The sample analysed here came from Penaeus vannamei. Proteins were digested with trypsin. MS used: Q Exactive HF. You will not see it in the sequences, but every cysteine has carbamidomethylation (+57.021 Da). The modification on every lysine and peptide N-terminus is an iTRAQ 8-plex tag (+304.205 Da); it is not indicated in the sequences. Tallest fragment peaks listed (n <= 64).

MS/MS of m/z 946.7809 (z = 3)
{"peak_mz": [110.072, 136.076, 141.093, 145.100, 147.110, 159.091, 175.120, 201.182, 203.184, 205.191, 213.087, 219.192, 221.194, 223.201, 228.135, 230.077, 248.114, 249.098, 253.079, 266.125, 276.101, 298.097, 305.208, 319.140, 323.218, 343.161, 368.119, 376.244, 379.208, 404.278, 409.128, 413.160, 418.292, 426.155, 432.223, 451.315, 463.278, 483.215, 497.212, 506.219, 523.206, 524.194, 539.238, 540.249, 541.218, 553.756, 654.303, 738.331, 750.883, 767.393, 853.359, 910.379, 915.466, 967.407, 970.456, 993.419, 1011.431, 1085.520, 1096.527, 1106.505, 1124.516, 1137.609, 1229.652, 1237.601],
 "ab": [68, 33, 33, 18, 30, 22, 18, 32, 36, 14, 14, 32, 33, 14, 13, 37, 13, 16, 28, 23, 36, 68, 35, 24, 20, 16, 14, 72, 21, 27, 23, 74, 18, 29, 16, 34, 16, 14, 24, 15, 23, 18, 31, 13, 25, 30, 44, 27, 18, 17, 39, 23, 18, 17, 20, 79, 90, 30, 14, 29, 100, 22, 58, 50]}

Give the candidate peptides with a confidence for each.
{"ASCDDGTLINDSSLGNFIIQHCP": "confident, 99%"}

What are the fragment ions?
* 110.072 = immonium H
* 228.135 = IN internal
* 230.077 = ND internal
* 266.125 = QH internal
* 276.101 = y2
* 298.097 = HC internal
* 319.140 = y5-NH3++
* 343.161 = IND internal
* 376.244 = b1
* 379.208 = IQH internal
* 413.160 = y3
* 426.155 = QHC internal
* 432.223 = LGNF internal
* 463.278 = b2
* 523.206 = y4-H2O
* 524.194 = y4-NH3
* 539.238 = IQHC internal
* 541.218 = y4
* 654.303 = y5
* 738.331 = b4
* 767.393 = y6
* 853.359 = b5
* 910.379 = b6
* 993.419 = b7-H2O
* 1011.431 = b7
* 1085.520 = y9
* 1096.527 = a8
* 1106.505 = b8-H2O
* 1124.516 = b8
* 1237.601 = b9

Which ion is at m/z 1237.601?
m/z 1237.601 is due to b9, that is, the first 9 residues (ASCDDGTLI), charge 1+.

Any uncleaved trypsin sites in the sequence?
It has none.

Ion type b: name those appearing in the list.
b1, b2, b4, b5, b6, b7, b8 and b9.

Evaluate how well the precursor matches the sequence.
Taking 946.7828 as the calculated m/z, the error equals -2.1 ppm.